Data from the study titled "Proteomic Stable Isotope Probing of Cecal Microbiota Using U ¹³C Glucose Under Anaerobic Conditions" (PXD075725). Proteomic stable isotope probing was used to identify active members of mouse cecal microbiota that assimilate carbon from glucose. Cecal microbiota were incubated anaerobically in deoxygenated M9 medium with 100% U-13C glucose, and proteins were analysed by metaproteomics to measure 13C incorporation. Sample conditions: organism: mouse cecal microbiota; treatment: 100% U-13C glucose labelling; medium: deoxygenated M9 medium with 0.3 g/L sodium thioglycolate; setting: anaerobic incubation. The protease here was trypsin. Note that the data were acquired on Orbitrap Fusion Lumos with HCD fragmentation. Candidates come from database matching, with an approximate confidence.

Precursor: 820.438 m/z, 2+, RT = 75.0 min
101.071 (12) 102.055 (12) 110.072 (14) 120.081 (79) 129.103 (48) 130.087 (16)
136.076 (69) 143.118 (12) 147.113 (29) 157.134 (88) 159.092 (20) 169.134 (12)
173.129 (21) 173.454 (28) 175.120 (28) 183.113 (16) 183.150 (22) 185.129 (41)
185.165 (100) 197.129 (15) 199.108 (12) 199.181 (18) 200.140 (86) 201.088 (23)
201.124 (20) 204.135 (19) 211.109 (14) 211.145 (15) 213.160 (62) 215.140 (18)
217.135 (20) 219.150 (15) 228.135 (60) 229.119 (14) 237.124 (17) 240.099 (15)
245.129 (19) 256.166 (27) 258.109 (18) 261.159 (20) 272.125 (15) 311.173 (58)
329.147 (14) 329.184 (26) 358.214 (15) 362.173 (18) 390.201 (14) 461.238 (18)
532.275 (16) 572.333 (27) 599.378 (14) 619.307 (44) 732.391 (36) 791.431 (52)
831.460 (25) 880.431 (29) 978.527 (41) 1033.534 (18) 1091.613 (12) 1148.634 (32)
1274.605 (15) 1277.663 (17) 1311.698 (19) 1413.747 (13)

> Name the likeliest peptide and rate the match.
* NLTYGLFVLSAAADGK: firm

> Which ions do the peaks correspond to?
147.113 → y(1)
204.135 → y(2)
390.201 → y(4)
461.238 → y(5)
532.275 → y(6)
619.307 → y(7)
732.391 → y(8)
831.460 → y(9)
978.527 → y(10)
1091.613 → y(11)
1148.634 → y(12)
1311.698 → y(13)
228.135 → b(2)
329.184 → b(3)
129.103 → y(1)-H2O
130.087 → y(1)-NH3
211.109 → b(2)-NH3
311.173 → b(3)-H2O
200.140 → a(2)
173.129 → internal-LS-CO
183.113 → internal-LS-H2O
185.165 → internal-VL-CO
197.129 → internal-LT-H2O
201.124 → internal-LS
213.160 → internal-VL
215.140 → internal-LT
258.109 → internal-AAD
261.159 → internal-LF
329.147 → internal-AAAD
120.081 → imm(F)
136.076 → imm(Y)

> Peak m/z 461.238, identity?
m/z 461.238 is y(5): the last 5 residues (AADGK), charge 1+.

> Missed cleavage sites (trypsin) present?
No site was missed.

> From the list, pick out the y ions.
y1, y2, y4, y5, y6, y7, y8, y9, y10, y11, y12 and y13.

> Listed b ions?
b2 and b3.